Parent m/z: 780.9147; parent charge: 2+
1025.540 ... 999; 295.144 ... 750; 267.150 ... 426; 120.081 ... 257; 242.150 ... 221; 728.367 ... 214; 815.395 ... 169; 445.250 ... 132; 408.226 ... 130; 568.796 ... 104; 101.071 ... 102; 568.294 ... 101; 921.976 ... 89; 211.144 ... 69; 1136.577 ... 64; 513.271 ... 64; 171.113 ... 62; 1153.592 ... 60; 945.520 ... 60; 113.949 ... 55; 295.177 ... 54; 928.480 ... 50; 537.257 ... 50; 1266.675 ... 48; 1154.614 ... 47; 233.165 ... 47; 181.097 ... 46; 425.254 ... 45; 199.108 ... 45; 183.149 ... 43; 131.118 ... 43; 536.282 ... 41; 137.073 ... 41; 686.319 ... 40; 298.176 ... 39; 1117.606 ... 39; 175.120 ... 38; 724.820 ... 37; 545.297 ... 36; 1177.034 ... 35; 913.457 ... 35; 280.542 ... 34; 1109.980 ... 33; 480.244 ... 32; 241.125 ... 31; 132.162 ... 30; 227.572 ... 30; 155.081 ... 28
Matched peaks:
- y(1) +R, 175.120
- y(4) +AAQ, 445.250
- y(7) +PAD, 728.367
- y(8) +S, 815.395
- y(9) +L, 928.480
- y(10) +P, 1025.540
- y(10)^2+, 513.271
- y(11) +Q, 1153.592
- y(12) +I, 1266.675
- b(2) +FF, 295.144
- b(3) +I, 408.226
- b(4) +Q, 536.282
- y(11)-H2O^2+, 568.294
- a(2), 267.150
- internal-PL-CO, 183.149
- internal-PL, 211.144
- internal-IQ, 242.150
- internal-PLS, 298.176
- Q immonium, 101.071
- F immonium, 120.081
- y(11)-H2O^2+ M+1, 568.796
Assignment: FFIQPLSPADAAQR 99%
Formula: C72H109N19O20 | Theoretical neutral mass: 1559.8096 Da | Error: +3.3 ppm | Intensity explained: 77% | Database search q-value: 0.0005 | Neutral mass: 1559.815 Da

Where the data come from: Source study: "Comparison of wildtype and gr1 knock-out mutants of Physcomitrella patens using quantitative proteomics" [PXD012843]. The specimen is from Physcomitrium patens. Conditions of this sample: material: protonema; treatment: high light; time: 1 h; mixed genotypes: wild type background (plastid roGFP2 sensor line) and gr1 knockout. Protein digestion was performed with trypsin. How were the spectra acquired? On Q Exactive, using HCD.